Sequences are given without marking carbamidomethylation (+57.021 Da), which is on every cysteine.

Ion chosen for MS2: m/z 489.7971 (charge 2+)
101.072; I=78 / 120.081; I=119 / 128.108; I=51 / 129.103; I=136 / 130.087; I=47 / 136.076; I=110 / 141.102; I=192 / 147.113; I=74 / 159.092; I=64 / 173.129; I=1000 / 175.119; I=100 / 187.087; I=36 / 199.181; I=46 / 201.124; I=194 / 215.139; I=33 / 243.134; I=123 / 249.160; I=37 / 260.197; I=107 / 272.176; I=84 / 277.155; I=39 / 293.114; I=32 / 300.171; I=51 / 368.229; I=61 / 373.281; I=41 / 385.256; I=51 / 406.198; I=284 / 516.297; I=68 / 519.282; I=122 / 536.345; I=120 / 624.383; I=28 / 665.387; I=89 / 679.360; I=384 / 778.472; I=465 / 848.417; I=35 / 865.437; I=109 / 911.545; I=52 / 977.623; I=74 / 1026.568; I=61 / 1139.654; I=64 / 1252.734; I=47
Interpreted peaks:
m/z 147.113: y1 +K
m/z 260.197: y2 +L
m/z 373.281: y3 +I
m/z 536.345: y4 +Y
m/z 665.387: y5 +E
m/z 778.472: y6 +L
m/z 201.124: b2 +TV
m/z 129.103: y1-H2O
m/z 130.087: y1-NH3
m/z 173.129: a2
m/z 215.139: int LE-CO
m/z 243.134: int LE
m/z 249.160: int YI-CO
m/z 277.155: int YI
m/z 293.114: int EY
m/z 406.198: int LEY
m/z 519.282: int LEYI
m/z 136.076: immonium Y
Best match: TVLEYILK
Assignment confidence: almost certain, 99%
Theoretical neutral mass: 977.5797 Da; Backbone bonds with an ion: 6 of 7; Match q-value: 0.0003; Protein: NOT1 (Tb10.70.6450, Q38C90); Location: 358-365; Precursor neutral mass: 977.580 Da; Order not shown by the fragments: T1-V2

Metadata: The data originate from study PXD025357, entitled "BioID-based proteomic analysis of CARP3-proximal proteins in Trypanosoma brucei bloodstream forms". The analysed material came from Trypanosoma brucei. The sample: material: cells; time: bloodstream form. The protein sample was treated with trypsin for digestion. Spectra were acquired on Q Exactive. The software merged each recognised isotope cluster into one peak at charge 1.